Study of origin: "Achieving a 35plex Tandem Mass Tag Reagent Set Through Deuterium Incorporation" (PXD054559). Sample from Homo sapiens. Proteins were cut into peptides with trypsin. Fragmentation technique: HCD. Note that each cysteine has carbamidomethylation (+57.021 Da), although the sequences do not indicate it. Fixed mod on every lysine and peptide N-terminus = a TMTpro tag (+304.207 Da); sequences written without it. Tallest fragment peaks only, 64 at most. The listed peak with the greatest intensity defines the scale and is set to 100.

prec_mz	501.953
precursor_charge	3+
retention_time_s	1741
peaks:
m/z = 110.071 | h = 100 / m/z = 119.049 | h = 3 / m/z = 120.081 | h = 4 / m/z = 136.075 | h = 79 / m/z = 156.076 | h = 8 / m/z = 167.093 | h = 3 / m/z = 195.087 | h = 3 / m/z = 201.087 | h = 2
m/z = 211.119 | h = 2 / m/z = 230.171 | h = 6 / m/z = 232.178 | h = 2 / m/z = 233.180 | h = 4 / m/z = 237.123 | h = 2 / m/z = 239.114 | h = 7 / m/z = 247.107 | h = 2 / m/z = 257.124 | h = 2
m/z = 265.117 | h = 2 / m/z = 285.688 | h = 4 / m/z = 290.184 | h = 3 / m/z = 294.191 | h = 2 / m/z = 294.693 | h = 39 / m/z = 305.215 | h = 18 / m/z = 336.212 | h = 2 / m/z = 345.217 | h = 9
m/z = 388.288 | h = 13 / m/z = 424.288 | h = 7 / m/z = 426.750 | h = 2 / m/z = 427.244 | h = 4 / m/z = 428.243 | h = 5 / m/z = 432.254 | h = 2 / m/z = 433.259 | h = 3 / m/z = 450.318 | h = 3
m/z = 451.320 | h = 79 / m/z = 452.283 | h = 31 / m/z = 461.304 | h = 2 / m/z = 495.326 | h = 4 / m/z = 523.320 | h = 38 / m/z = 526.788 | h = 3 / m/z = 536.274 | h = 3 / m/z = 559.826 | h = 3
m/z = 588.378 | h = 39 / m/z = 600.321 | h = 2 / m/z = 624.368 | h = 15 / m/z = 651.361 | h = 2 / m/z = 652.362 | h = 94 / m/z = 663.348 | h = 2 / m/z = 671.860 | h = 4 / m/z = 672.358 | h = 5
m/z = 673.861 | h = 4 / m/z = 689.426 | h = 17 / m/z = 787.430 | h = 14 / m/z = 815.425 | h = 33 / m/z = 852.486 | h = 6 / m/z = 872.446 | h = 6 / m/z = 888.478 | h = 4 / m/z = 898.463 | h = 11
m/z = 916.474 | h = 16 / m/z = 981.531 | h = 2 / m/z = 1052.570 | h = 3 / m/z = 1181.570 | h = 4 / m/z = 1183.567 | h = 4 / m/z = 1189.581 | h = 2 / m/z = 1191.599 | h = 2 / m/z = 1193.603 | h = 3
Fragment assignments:
* 110.071 = imm H
* 652.362 = b3
* 451.320 = y1
* 136.075 = imm Y
* 294.693 = y2 2+
* 588.378 = y2
* 523.320 = b2
* 815.425 = b4
* 452.283 = b1
* 305.215 = cleaved tag
* 689.426 = y3
* 916.474 = b5
* 624.368 = a3
* 787.430 = a4
* 898.463 = b5-H2O
* 345.217 = y3 2+
* 239.114 = int(TH)
* 424.288 = a1
* 852.486 = y4
* 888.478 = a5
* 120.081 = imm F
* 495.326 = a2
* 1052.570 = y6
* 526.788 = y6 2+
* 201.087 = int(AE)
* 981.531 = y5
* 426.750 = y4 2+
* 211.119 = int(TH-CO)
* 265.117 = int(YT)
* 237.123 = int(YT-CO)
* 247.107 = int(YT-H2O)
* 336.212 = y3-H2O 2+
Plausible peptides:
* FAEYTHK, very strong, 99%
Mods: only the fixed ones
Matched intensity: 85%
Bond coverage: 6 of 6
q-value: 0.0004
Source protein: Maspardin (SPG21, Q9NZD8)
Species: Homo sapiens
Observed mass: 1502.837 Da
Residues whose order the peaks leave open: none